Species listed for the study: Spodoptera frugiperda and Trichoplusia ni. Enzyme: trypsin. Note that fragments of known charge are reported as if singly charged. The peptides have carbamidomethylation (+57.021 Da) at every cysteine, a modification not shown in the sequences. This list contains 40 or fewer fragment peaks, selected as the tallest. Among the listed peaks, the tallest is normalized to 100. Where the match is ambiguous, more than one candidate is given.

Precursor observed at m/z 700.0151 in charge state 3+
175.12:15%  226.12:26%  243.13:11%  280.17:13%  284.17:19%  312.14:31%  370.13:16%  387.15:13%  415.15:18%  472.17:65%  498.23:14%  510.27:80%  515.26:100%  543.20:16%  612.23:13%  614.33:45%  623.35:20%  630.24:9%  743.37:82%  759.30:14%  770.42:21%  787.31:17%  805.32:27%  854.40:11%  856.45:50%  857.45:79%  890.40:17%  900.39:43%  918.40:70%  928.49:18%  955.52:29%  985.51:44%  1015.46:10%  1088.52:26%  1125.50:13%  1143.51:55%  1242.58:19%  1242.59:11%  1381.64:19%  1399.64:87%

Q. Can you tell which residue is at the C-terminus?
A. Arginine, written R.

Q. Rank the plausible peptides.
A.
- EYM[Oxidation]VHELPQVLEVPQDR 0.99

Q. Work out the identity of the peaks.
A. {"y1": 175.12, "y4": 515.26, "y5": 614.33, "y6": 743.37, "y7": 856.45, "y8": 955.52, "b6": 805.32, "b7": 918.40, "b8": 1015.46, "b9": 1143.51, "b10": 1242.58, "y4-17": 498.23, "b6-18": 787.31, "b7-64": 854.40, "b7-18": 900.39, "b9-18": 1125.50, "int. PQ": 226.12, "int. EL": 243.13}

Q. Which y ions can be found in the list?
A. y1, y4, y5, y6, y7 and y8.

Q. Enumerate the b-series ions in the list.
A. b6, b7, b8, b9 and b10.

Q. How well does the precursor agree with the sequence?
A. Calculated m/z 700.0140 implies an error of +1.6 ppm.

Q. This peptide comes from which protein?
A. Constitutive coactivator of PPAR-gamma-like protein 1 isoform X1 (LOC113502610, A0A7E5WH63, Trichoplusia ni), residues 203 to 219.